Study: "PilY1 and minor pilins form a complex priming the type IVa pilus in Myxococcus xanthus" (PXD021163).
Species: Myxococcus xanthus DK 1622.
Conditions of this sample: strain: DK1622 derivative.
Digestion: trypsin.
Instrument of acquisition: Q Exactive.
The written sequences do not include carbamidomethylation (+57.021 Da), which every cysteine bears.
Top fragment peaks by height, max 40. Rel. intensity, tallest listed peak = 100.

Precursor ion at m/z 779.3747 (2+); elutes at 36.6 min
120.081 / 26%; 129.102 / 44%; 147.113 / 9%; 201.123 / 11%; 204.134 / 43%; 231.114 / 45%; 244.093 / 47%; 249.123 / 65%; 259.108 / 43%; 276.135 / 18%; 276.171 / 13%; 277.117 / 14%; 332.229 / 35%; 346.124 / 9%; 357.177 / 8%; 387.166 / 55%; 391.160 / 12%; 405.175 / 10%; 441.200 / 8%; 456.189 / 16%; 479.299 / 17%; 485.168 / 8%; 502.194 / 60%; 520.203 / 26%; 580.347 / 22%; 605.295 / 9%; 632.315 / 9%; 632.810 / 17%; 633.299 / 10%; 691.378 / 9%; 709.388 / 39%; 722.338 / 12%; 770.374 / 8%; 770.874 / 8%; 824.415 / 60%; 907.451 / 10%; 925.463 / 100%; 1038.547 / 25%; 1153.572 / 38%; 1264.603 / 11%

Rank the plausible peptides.
EFQDITN[Deamidated]ETFKGK, probability 99%

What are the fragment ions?
y8 (925.463); a2 (249.123); y7 (824.415); b4-H2O (502.194); b3-H2O (387.166); int QD (244.093); y1-H2O (129.102); y2 (204.134); b2-H2O (259.108); y6 (709.388); y10 (1153.572); y3 (332.229); imm. F (120.081); b4 (520.203); y9 (1038.547); y5 (580.347); int FQ (276.135); y11-NH3^2 (632.810); y4 (479.299); b2 (277.117); int FK (276.171); int FQD (391.160); y11-NH3 (1264.603); b3 (405.175); y8-H2O (907.451); y11-H2O^2 (632.315); y1 (147.113); int TN[Deamidated]E (346.124); y6-H2O (691.378); p-H2O^2+i (770.874); int QDI (357.177); p-H2O^2 (770.374)

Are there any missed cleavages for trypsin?
It contains 1, located after K11.